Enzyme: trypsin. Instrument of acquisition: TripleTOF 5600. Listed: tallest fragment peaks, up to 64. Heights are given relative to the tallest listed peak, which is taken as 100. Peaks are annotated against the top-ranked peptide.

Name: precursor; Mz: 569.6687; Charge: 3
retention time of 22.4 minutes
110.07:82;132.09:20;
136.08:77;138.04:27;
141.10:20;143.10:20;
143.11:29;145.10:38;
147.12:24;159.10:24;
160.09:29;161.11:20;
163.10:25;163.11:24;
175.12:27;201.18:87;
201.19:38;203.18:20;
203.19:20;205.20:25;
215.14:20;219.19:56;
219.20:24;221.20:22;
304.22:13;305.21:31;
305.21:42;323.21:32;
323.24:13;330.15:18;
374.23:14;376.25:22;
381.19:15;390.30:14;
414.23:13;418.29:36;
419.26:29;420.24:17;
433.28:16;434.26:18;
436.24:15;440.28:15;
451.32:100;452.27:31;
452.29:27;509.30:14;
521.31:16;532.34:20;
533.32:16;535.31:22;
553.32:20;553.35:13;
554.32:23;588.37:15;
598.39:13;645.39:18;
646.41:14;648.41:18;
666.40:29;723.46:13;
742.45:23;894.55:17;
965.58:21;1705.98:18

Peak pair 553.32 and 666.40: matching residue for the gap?
The separation is 113.08, consistent with leucine or isoleucine (L/I) at residue mass 113.08.

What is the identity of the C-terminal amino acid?
K (lysine).

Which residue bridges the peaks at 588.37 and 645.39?
Delta = 57.02; match: glycine (G) (residue mass 57.02).

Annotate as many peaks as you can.
y1 451.32 | y2 588.37 | y3 645.39 | y4 742.45 | y7 2+ 521.31 | b2 553.32 | b3 666.40 | b6 965.58 | b2-H2O 535.31 | b3-H2O 648.41 | intact tag 305.21

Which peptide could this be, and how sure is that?
  (itraq8)-FTILDAPGHK(itraq8) 99%

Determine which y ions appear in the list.
y1, y2, y3, y4 and y7.